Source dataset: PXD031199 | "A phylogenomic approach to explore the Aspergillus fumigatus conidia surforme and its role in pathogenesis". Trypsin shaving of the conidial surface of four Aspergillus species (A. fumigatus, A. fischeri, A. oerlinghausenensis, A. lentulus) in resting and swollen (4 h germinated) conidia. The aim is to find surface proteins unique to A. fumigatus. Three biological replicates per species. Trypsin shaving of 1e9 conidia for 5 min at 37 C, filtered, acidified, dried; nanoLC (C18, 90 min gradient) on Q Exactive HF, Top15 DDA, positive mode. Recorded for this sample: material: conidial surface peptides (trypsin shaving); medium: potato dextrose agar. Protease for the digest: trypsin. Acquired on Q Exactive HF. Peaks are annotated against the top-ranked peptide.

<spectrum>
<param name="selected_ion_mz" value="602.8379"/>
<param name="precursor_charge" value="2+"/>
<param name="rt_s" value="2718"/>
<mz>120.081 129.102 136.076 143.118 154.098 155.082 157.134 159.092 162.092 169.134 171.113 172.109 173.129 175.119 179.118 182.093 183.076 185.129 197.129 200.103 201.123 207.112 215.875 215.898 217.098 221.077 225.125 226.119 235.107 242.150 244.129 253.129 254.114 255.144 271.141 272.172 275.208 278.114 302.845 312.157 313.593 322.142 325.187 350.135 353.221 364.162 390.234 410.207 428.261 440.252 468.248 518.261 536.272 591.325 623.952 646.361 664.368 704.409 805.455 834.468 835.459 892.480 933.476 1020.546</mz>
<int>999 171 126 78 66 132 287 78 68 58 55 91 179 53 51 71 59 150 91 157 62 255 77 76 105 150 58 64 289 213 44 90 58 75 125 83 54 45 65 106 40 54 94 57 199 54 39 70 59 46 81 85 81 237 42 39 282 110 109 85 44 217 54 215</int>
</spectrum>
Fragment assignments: y1 +R = 175.119, y2 +P = 272.172, y3 +K[+27.9949] = 428.261, y4 +Y = 591.325, y5 +L = 704.409, y6 +T = 805.455, y7 +S = 892.480, y9 +GA = 1020.546, b2 +AL = 185.129, b3 +G = 242.150, y2-NH3 = 255.144, a2 = 157.134, Imm-Y = 136.076
Rank 1: ALGASTLYK[+27.9949]PR
Conf.: 0.90
Formula: C54H89N15O16
Theoretical neutral mass: 1203.6612 Da
Precursor error: +0.1 ppm
Matched intensity: 26%
Backbone bonds with an ion: 9 of 10
Order not shown by the fragments: A1-L2